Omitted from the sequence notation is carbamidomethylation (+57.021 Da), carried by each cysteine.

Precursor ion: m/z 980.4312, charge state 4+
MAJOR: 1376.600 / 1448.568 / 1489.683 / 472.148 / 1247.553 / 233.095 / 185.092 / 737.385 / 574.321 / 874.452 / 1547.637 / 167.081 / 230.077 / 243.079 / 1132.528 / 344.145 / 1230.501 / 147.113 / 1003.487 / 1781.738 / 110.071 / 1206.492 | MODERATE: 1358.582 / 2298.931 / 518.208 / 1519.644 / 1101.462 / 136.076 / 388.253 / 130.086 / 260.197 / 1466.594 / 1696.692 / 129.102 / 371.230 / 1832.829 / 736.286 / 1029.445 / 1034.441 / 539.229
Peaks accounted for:
| m/z | ion |
|---|---|
| 147.113 | y1 |
| 260.197 | y2 |
| 388.253 | y3 |
| 574.321 | y5 |
| 737.385 | y6 |
| 874.452 | y7 |
| 1003.487 | y8 |
| 1132.528 | y9 |
| 1247.553 | y10 |
| 1376.600 | y11 |
| 1489.683 | y12 |
| 1832.829 | y15 |
| 1466.594 | b14 |
| 1101.462 | b21²⁺ |
| 129.102 | y1-H2O |
| 130.086 | y1-NH3 |
| 371.230 | y3-NH3 |
| 1358.582 | y11-H2O |
| 243.079 | b2-H2O |
| 472.148 | b5-H2O |
| 1448.568 | b14-H2O |
| 1547.637 | b15-H2O |
| 1781.738 | b17-H2O |
| 2298.931 | b22-H2O |
| 233.095 | a2 |
| 230.077 | int GDG |
| 344.145 | int IDD |
| 110.071 | imm. H |
| 136.076 | imm. Y |
Rank 1: EMGDGLQSAGHHMDVYASSIDDILEDEEHYADQLK (90%)
PTMs: none; Mass error: -1.0 ppm; Bond coverage: 14 of 34; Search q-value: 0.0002; Neutral mass: 3917.696 Da

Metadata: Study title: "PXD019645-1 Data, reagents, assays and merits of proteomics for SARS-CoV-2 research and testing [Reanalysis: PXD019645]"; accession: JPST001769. Cell line proteomes, likely fractionated for deep coverage and in part stable isotope labelled; LC-MS/MS on Orbitrap Fusion Lumos; reprocessed with MaxQuant. Proteins were cut into peptides with trypsin. Instrument for these spectra: Orbitrap Fusion Lumos.